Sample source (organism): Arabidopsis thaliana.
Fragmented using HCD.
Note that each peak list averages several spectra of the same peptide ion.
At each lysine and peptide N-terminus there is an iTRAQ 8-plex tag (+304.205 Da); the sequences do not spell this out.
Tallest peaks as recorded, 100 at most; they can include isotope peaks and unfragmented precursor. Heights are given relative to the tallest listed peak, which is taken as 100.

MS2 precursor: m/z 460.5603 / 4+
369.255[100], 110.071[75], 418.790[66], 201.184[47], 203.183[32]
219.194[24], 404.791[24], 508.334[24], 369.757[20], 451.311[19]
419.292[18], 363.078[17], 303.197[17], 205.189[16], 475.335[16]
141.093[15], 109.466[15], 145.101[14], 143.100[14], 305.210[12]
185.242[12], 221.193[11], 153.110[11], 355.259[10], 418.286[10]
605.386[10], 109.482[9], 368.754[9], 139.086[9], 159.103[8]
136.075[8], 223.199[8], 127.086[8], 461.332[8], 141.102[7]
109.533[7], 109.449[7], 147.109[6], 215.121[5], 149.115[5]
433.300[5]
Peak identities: 369.255 is b1²⁺; 418.790 is b2²⁺; 508.334 is y2; 369.757 is b1²⁺ isotope; 451.311 is y1; 419.292 is b2²⁺ isotope; 303.197 is y3²⁺; 475.335 is b3²⁺; 305.210 is tag ion; 605.386 is y3; 433.300 is y1-H2O
Likeliest peptide: KVLITAPGK
Match probability: 0.50
Other candidates: KVIITAPGK 0.50